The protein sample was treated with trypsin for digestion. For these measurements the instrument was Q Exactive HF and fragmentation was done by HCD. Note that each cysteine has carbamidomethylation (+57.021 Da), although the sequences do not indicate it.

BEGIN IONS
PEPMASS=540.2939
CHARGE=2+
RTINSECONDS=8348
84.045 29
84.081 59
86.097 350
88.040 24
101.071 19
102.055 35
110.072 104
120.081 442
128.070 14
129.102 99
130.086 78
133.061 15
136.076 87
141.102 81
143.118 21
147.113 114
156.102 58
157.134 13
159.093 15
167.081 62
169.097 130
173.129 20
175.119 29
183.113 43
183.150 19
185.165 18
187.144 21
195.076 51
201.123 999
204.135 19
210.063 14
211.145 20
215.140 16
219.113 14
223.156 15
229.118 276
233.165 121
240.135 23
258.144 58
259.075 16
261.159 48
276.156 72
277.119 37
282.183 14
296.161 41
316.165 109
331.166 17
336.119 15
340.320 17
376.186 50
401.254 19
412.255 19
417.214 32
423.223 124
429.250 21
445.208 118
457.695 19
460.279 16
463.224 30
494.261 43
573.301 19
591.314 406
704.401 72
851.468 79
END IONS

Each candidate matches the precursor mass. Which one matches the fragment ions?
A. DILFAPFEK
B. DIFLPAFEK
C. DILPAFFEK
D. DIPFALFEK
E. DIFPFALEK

B fits best.

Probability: 0.99
Peaks accounted for: 147.113 y1, 276.156 y2, 423.223 y3, 494.261 y4, 591.314 y5, 296.161 y5++, 704.401 y6, 851.468 y7, 229.118 b2, 376.186 b3, 129.102 y1-H2O, 130.086 y1-NH3, 258.144 y2-H2O, 573.301 y5-H2O, 88.040 a1, 201.123 a2, 141.102 internal-PA-CO, 169.097 internal-PA, 183.150 internal-LP-CO, 211.145 internal-LP, 219.113 internal-AF, 233.165 internal-IF-CO, 261.159 internal-IF, 277.119 internal-FE, 282.183 internal-LPA, 316.165 internal-PAF, 429.250 internal-FLPA, 445.208 internal-PAFE, 84.045 imm E-H2O, 84.081 imm K-NH3, 86.097 imm L/I, 102.055 imm E, 120.081 imm F